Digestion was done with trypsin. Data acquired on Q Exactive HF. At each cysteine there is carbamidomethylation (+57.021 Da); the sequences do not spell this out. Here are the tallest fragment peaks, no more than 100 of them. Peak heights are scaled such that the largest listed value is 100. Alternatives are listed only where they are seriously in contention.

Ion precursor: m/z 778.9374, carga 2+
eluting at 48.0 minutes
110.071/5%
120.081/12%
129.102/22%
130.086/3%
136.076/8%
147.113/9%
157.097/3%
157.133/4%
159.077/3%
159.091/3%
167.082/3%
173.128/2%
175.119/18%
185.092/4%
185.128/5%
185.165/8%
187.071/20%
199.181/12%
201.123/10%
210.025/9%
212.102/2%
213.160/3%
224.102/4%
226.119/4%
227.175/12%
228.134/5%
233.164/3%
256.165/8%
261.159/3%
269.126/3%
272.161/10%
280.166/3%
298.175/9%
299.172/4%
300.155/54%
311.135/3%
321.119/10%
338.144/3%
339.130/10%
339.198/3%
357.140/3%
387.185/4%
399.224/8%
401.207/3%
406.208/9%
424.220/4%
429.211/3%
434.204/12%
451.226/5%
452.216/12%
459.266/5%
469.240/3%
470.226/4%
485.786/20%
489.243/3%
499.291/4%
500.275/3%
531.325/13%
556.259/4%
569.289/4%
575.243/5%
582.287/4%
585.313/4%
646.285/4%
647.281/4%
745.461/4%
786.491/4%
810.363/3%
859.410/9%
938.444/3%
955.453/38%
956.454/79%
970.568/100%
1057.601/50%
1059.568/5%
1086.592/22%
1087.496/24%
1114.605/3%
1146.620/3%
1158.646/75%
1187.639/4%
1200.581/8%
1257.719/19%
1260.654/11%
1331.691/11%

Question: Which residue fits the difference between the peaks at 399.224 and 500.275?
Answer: gap=101.051; residue=threonine (T); residue mass=101.048

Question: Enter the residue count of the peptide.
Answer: 15 residues.

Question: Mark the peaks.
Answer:
175.119  y1 +R
531.325  y5
745.461  y7 +TI
970.568  y9 +PQ
485.786  y9^2+
1057.601  y10 +S
1158.646  y11 +T
1257.719  y12 +V
187.071  b2 +GE
300.155  b3 +I
399.224  b4 +V
500.275  b5 +T
569.289  b6-18
159.077  a2
272.161  a3
157.097  internal SP-28
157.133  internal IA-28
167.082  internal SP-18
173.128  internal VT-28
185.092  internal SP
185.128  internal IA
185.165  internal IV-28
201.123  internal VT
213.160  internal IV
226.119  internal PQ

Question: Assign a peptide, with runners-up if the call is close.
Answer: GEIVTSPQTIATAIR
Estimated confidence: confident, 99%
Likely co-fragmented peptide: LLAGGSGSETLLGGAVR/2 at m/z 779.44, with b2 227.175, y5 459.266, b6 499.291, y14 1260.654, y15 1331.691